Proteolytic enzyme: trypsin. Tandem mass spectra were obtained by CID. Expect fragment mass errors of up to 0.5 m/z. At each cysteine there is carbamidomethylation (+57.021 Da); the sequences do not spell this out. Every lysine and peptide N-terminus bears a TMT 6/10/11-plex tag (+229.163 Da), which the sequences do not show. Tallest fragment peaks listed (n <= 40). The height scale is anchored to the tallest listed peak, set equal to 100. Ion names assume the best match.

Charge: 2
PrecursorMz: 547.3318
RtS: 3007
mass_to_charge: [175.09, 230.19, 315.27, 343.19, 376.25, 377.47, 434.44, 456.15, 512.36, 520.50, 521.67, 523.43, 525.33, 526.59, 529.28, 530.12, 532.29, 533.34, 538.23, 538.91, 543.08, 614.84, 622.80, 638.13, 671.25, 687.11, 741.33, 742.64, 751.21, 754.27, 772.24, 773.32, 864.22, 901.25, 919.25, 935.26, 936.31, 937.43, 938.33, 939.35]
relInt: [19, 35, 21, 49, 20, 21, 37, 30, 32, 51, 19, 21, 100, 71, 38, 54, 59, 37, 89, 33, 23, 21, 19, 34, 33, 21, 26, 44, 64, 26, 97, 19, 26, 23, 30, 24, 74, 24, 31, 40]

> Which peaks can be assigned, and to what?
ion	m/z
b5	772.24
precursor-H2O^2	538.23
y6	751.21
b1	343.19
y5	638.13
b4	671.25
b2	456.15
b6	919.25
b5-H2O	754.27
b3	543.08
y6^2	376.25
b5 isotope	773.32
y1	175.09

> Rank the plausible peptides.
LLSQTFR (95%)